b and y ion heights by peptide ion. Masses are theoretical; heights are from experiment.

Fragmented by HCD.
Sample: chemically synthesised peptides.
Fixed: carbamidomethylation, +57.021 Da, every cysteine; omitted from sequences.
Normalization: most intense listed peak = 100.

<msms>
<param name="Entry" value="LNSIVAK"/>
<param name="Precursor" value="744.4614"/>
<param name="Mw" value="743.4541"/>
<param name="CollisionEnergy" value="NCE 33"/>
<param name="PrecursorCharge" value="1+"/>
<mz_values>147.1128 218.1499 228.1343 315.1663 317.2183 428.2504 430.3024 517.3344 527.3188 631.3774</mz_values>
<intensity_values>18 28 43 100 54 24 10 16 8 7</intensity_values>
<label>"y1" "y2" "b2" "b3" "y3" "b4" "y4" "y5" "b5" "y6"</label>
</msms>

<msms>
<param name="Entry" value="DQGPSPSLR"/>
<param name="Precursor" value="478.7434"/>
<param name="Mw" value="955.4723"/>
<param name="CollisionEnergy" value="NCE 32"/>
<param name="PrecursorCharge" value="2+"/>
<mz_values>175.1190 236.6475 244.0928 288.2030 301.1143 328.6899 357.2007 375.2350 472.2878 559.3198 656.3726 713.3940</mz_values>
<intensity_values>6 3 30 2 9 8 2 2 33 11 38 100</intensity_values>
<label>"y1" "y4^2" "b2" "y2" "b3" "y6^2" "y7^2" "y3" "y4" "y5" "y6" "y7"</label>
</msms>

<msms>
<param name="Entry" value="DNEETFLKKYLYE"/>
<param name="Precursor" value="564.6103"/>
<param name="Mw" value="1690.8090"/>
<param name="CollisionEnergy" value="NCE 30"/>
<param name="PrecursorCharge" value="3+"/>
<mz_values>148.0604 230.0771 311.1237 359.1198 478.7762 552.3104 602.8342 667.3555 715.3661 731.8768 788.8983 843.4611 956.5452</mz_values>
<intensity_values>59 40 57 8 13 27 77 51 23 100 16 16 18</intensity_values>
<label>"y1" "b2" "y2" "b3" "y7^2" "y8^2" "y9^2" "y10^2" "y5" "y11^2" "y12^2" "y6" "y7"</label>
</msms>

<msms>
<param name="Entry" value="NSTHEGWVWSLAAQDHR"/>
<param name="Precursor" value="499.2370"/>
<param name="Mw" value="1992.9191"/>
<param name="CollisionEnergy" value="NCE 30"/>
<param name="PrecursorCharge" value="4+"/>
<mz_values>175.1190 202.0822 278.1353 285.1194 312.1779 313.6539 349.1725 361.8492 405.7145 406.6697 427.2048 449.2305 542.2701 555.2634 569.2314 591.8044 626.3005 627.2993 697.3376 810.4217 812.3322 897.4537 911.4006</mz_values>
<intensity_values>15 3 2 1 73 18 45 4 31 3 19 59 50 35 9 6 67 25 100 31 47 39 26</intensity_values>
<label>"y1" "b2" "y4^2" "b5^2" "y2" "y5^2" "y6^2" "y9^3" "y7^2" "b7^2" "y3" "y8^2" "y9^2" "y4" "b5" "y10^2" "y5" "y16^3" "y6" "y7" "b7" "y8" "b8"</label>
</msms>

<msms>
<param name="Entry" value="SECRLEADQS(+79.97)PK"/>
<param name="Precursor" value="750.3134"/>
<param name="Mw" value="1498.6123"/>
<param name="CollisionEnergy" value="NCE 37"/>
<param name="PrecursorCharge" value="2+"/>
<mz_values>147.1128 217.0819 244.1656 533.2137 646.2977 775.3403 846.3774 961.4044 1089.4629</mz_values>
<intensity_values>13 4 61 10 5 19 11 100 28</intensity_values>
<label>"y1" "b2" "y2" "b4" "b5" "b6" "b7" "b8" "b9"</label>
</msms>

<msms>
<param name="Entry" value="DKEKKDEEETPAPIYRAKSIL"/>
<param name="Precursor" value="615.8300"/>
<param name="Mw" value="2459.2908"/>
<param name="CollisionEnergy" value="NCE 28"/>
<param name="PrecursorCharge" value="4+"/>
<mz_values>132.1019 244.1292 245.1860 373.1718 410.2519 437.2193 501.2667 501.7405 530.8293 566.2618 566.3478 611.3194 614.8743 616.7857 665.3981 696.7160 700.8306 710.3673 729.9194 739.3780 739.7302 777.0726 794.4407 850.5145 1060.6514</mz_values>
<intensity_values>15 10 5 10 20 10 5 20 60 20 10 75 100 80 30 10 50 10 10 10 40 10 5 5 15</intensity_values>
<label>"y1" "b2" "y2" "b3" "y11^3" "b7^2" "b4" "b8^2" "y9^2" "b9^2" "y10^2" "y16^3" "y11^2" "b10^2" "y12^2" "y18^3" "b12^2" "b18^3" "y13^2" "b19^3" "y19^3" "b20^3" "y14^2" "y7" "y9"</label>
</msms>

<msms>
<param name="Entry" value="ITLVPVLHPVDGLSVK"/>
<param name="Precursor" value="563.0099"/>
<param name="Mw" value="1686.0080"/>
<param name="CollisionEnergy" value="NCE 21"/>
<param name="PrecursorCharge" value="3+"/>
<mz_values>215.1390 328.2231 427.2915 532.8086 582.3428 630.8691 680.4034 736.9454 787.4692 814.4669 951.5258</mz_values>
<intensity_values>24 7 8 1 1 100 24 68 24 4 2</intensity_values>
<label>"b2" "b3" "b4" "y10^2" "y11^2" "y12^2" "y13^2" "y14^2" "y15^2" "y8" "y9"</label>
</msms>

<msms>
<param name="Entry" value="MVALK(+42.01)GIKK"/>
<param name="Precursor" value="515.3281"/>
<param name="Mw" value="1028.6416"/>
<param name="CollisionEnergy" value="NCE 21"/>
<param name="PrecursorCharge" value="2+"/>
<mz_values>147.1128 231.1162 275.2078 302.1533 400.2737 445.3133 449.8078 615.4188 728.5029 755.4484 799.5400 898.6084</mz_values>
<intensity_values>26 47 7 22 39 11 7 20 21 11 100 8</intensity_values>
<label>"y1" "b2" "y2" "b3" "y7^2" "y4" "y8^2" "y5" "y6" "b7" "y7" "y8"</label>
</msms>